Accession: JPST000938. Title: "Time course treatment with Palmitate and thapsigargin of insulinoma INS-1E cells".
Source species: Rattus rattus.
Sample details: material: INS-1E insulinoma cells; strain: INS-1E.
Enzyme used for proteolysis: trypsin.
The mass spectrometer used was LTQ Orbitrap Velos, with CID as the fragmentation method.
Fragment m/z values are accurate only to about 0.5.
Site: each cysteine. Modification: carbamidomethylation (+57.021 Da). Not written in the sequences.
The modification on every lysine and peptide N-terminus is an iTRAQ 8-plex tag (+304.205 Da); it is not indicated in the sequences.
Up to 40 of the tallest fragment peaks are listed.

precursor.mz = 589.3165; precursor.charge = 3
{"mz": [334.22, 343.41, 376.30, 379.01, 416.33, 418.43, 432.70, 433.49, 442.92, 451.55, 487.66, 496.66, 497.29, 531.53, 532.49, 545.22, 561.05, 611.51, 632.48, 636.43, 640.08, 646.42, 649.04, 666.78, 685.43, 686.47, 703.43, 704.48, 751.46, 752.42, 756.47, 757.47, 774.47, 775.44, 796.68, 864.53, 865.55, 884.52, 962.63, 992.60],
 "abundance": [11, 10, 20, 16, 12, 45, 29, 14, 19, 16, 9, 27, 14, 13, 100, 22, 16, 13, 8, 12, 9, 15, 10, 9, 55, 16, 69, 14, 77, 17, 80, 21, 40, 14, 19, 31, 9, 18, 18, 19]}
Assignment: IW(+31.99)DLQAGTEQLR, 0.90
Theoretical neutral mass: 1764.9313 Da
Intensity explained: 60%
Cleavages seen: 10 of 11
Measured neutral mass: 1764.928 Da
Residues whose order the peaks leave open: Q10-L11
Fragment matches:
  416.33 y(3)
  545.22 y(4)
  646.42 y(5)
  703.43 y(6)
  774.47 y(7)
  418.43 b(1)
  636.43 b(2)
  751.46 b(3)
  864.53 b(4)
  992.60 b(5)
  532.49 b(6)++
  561.05 b(7)++
  611.51 b(8)++
  796.68 b(11)++
  343.41 y(6)-H2O++
  884.52 y(8)-H2O
  442.92 y(8)-H2O++
  704.48 y(6) isotope
  752.42 b(3) isotope
  775.44 y(7) isotope
  865.55 b(4) isotope